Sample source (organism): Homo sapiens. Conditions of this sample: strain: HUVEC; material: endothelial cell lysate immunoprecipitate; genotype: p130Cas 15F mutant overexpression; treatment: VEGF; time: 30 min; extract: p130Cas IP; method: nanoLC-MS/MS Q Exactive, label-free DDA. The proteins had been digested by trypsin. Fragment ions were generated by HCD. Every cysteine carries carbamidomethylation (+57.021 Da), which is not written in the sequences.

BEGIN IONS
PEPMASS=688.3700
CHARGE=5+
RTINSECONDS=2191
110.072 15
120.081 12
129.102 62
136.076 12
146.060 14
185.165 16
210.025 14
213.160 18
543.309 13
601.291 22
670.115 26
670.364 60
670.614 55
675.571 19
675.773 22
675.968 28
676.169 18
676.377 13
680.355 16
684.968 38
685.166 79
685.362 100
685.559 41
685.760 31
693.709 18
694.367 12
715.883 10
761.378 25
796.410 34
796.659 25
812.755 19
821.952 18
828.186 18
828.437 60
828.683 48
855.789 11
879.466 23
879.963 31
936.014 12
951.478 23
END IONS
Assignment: KKLEM[+15.9949]DLKDLEAHIDSANKNRDEAIKQLR
Confidence: high, 90%
Other possibilities: nothing close
Modified residues: oxidation on M5; Chemical formula: C145H249N45O49S; Precursor error: +1.2 ppm; Explained intensity: 52%; Organism: Homo sapiens; Measured neutral mass: 3436.814 Da; Stretches of unproven order: L3-D6, L7-K8, D9-E11, S16-R29
Matched peaks: imm. H = 110.072, b2++ = 129.102, parent-CH4SO^5 = 675.571, parent-CH4SO^5 isotope = 675.773, parent-CH4SO^5 2nd isotope = 675.968, parent-CH4SO^5 3rd isotope = 676.169, b11++ = 680.355, parent-NH3^5 = 684.968, parent-NH3^5 isotope = 685.166, parent-NH3^5 2nd isotope = 685.362, parent-NH3^5 3rd isotope = 685.559, y18+++ = 693.709, b12++ = 715.883, b6+ = 761.378, y21+++ = 812.755, y14++ = 821.952, y15++ = 879.466, y15++ isotope = 879.963, y16++ = 936.014